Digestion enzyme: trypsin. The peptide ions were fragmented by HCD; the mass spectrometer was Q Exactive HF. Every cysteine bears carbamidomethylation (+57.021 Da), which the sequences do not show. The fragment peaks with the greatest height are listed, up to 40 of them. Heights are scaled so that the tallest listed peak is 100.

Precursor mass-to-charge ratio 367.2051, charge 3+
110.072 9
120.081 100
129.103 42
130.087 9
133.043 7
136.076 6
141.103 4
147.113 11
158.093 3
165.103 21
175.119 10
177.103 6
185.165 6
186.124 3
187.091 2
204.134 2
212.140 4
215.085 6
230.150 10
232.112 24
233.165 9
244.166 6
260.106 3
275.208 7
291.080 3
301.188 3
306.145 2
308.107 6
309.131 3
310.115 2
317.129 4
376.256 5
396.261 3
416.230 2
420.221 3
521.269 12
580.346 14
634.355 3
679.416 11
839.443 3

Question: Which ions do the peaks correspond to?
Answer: y1 +K = 147.113, y2 +K = 275.208, y3 +T = 376.256, y5 +GF = 580.346, y6 +V = 679.416, y7 +C = 839.443, y1-H2O = 129.103, y1-NH3 = 130.087, a2 = 233.165, internal TK-H2O = 212.140, internal TK = 230.150, internal CV-CO = 232.112, internal CV = 260.106, internal GFT = 306.145, internal FC = 308.107, internal CVG = 317.129, F immonium = 120.081, C(cam) immonium = 133.043

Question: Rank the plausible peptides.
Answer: LFCVGFTKK (confidence 99%)

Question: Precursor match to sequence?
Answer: m/z calculated: 367.2038. Resulting error: +3.5 ppm.

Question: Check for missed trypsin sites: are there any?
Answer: No cut occurred after K8, so the count is 1.